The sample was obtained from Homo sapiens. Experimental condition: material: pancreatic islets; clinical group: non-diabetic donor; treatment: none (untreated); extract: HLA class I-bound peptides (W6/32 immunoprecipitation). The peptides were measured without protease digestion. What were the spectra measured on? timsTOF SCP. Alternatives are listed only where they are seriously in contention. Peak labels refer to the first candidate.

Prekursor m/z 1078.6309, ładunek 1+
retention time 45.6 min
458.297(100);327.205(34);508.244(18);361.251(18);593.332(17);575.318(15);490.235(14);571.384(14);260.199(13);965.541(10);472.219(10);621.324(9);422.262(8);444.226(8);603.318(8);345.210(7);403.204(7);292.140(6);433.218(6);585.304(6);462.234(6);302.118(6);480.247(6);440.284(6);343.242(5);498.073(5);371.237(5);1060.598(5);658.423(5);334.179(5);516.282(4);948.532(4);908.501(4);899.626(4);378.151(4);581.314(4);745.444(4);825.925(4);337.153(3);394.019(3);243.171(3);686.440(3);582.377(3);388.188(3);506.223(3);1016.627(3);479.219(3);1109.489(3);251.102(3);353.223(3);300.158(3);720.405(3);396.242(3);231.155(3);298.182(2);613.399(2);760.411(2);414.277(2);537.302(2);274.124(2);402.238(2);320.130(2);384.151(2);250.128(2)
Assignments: {"internal-YS": 251.102, "y2": 260.199, "internal-SLP": 298.182, "internal-PTK": 327.205, "b3": 334.179, "y3-H2O": 343.242, "y3": 361.251, "y4-H2O": 440.284, "y4": 458.297, "a5": 480.247, "b5-H2O": 490.235, "b5": 508.244, "y5": 571.384, "a6": 593.332, "b6-H2O": 603.318, "b6": 621.324, "y6": 658.423, "y7": 745.444, "y8": 908.501, "precursor-H2O": 1060.598}
Best hit: GLYSSLPTKL (prob. 99%)
Mods: none; Elemental formula: C50H83N11O15; Error: +15.4 ppm; Intensity explained: 60%; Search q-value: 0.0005; Source protein: FHF complex subunit HOOK-interacting protein 1A (FHIP1A, Q05DH4); Residues: 252-261; Species: Homo sapiens; Precursor neutral mass: 1077.624 Da; Order not shown by the fragments: G1-L2, K9-L10